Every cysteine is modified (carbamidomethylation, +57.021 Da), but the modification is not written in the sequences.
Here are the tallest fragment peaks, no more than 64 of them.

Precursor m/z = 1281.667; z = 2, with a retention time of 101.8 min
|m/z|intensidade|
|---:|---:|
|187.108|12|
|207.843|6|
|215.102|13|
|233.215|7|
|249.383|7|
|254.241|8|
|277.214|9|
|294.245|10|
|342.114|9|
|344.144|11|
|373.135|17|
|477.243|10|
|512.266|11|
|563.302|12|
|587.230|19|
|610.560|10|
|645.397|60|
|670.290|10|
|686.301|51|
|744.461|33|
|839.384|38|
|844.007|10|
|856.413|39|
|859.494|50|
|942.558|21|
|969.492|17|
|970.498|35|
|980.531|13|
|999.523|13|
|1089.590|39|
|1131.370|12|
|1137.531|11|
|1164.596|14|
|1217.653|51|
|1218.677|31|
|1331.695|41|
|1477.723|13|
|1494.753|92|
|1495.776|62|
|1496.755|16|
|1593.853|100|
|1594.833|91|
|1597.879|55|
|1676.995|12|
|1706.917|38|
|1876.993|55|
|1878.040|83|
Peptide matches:
1. DVEENVGLIVYNGAMVDVGSLLQK, very strong
Elemental formula: C112H184N28O38S; Calculated mass: 2561.3047 Da; Explained intensity: 57%; Bonds covered: 13 of 23; Protein: Cell division cycle and apoptosis regulator protein 1 (CCAR1, Q8IX12); Location: 1017-1040; Species: Homo sapiens; Observed mass: 2561.319 Da
Assignments: 645.397 -> y6, 744.461 -> y7, 859.494 -> y8, 1089.590 -> y10, 1217.653 -> y12, 1331.695 -> y13, 1494.753 -> y14, 1593.853 -> y15, 1706.917 -> y16, 1876.993 -> y18, 215.102 -> b2, 344.144 -> b3, 587.230 -> b5, 686.301 -> b6, 856.413 -> b8, 969.492 -> b9, 1477.723 -> y14-NH3, 839.384 -> b8-NH3, 187.108 -> a2, 373.135 -> int EEN

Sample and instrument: Source organism: Homo sapiens. Recorded for this sample: strain: U2OS; treatment: hydroxyurea; time: 2 h; extract: His10-SUMO-2 conjugate purification (denaturing). The proteins underwent trypsin digestion. Fragmentation = HCD.